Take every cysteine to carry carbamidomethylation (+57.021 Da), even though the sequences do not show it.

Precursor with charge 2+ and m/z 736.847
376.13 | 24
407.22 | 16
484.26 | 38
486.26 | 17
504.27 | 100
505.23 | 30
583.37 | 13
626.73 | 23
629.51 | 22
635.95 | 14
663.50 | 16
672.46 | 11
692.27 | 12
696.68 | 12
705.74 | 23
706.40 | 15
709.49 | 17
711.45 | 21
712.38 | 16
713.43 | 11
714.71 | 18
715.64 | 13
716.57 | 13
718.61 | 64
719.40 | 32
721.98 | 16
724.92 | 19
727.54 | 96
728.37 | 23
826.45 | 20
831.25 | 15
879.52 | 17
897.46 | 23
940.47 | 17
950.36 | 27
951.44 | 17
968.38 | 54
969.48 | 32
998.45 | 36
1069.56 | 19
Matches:
#1 TTGGSATADGAVSYSK (prob. 0.99)
Mods: none
Elemental formula: C60H97N17O26
Theoretical neutral mass: 1471.6791 Da
Intensity explained: 30%
Bond coverage: 8 of 15
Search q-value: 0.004
From protein: Uncharacterized protein (Tb10.70.7650, Q38CI0)
Residues: 9-24
Organism: Trypanosoma brucei
Specificity: one end was not made by the enzyme
Annotated peaks:
376.13: a5
484.26: y4
583.37: y5
635.95: y14(2+)
711.45: y7
727.54: parent-H2O(2+)
826.45: y8
897.46: y9
998.45: y10
1069.56: y11

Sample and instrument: Derived from Trypanosoma brucei brucei TREU927. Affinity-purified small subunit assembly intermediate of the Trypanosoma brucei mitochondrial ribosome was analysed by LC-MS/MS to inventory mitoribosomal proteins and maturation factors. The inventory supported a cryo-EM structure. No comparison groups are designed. Sample conditions: strain: TREU927; material: affinity-purified mitoribosomal small subunit assembly intermediate. Enzymatic digestion was performed using trypsin. For these measurements the instrument was LTQ Orbitrap Elite. MS2 resolution: low (0.5 m/z tolerance).